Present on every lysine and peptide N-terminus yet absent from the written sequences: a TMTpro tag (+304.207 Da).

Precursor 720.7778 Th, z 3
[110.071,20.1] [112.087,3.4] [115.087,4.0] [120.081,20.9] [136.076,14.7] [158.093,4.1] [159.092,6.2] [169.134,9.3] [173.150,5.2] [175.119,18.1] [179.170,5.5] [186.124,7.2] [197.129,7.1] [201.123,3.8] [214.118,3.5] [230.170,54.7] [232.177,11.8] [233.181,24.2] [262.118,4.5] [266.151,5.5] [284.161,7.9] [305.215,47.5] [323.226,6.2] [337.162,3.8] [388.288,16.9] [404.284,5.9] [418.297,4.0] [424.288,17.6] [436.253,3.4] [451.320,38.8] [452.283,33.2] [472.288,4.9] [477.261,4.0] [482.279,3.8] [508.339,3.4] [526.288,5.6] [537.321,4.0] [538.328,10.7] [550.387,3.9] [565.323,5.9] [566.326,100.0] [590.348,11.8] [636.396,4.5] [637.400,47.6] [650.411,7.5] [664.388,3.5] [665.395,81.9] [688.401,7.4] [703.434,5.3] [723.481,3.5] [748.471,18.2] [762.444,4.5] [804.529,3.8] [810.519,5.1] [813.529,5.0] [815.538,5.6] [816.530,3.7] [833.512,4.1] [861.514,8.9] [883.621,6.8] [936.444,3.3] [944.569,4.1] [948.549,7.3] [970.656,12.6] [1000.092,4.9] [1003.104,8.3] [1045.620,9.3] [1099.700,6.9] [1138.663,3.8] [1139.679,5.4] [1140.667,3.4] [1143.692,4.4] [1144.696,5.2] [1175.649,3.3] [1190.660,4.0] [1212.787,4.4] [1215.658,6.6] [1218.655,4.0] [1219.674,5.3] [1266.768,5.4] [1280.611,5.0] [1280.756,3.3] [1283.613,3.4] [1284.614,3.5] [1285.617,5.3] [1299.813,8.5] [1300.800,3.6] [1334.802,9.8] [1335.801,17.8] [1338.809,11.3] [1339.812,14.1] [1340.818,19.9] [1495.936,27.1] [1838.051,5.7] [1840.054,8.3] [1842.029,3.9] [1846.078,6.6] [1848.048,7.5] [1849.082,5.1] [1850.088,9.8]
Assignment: FNVPVSLESKK
Conf.: firm, 99%
Formula: C81[13C]21H169N17[15N]6O26
Precursor error: -0.9 ppm
Intensity explained: 51%
Cleavages seen: 10 of 10
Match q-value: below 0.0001
Protein: SAP domain-containing ribonucleoprotein (SARNP, P82979)
Residues: 110-120
Taxon: Homo sapiens
Neutral mass: 2159.312 Da
Residues whose order the peaks leave open: none
Ion assignments:
* 451.320 = y1
* 883.621 = y2
* 970.656 = y3
* 1099.700 = y4
* 1212.787 = y5
* 1299.813 = y6
* 650.411 = y6^2
* 1495.936 = y8
* 748.471 = y8^2
* 452.283 = b1
* 566.326 = b2
* 665.395 = b3
* 762.444 = b4
* 861.514 = b5
* 948.549 = b6
* 424.288 = a1
* 538.328 = a2
* 637.400 = a3
* 169.134 = internal VP-28
* 186.124 = internal NV-28
* 197.129 = internal VP
* 201.123 = internal SL
* 214.118 = internal NV
* 266.151 = internal PVS-18
* 284.161 = internal PVS
* 526.288 = internal PVSLE
* 120.081 = Imm-F
* 305.215 = tag ion

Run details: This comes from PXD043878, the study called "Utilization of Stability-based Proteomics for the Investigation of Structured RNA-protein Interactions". Sample from Homo sapiens. Enzyme: trypsin. MS2 spectra: HCD, acquired on Orbitrap Exploris 480.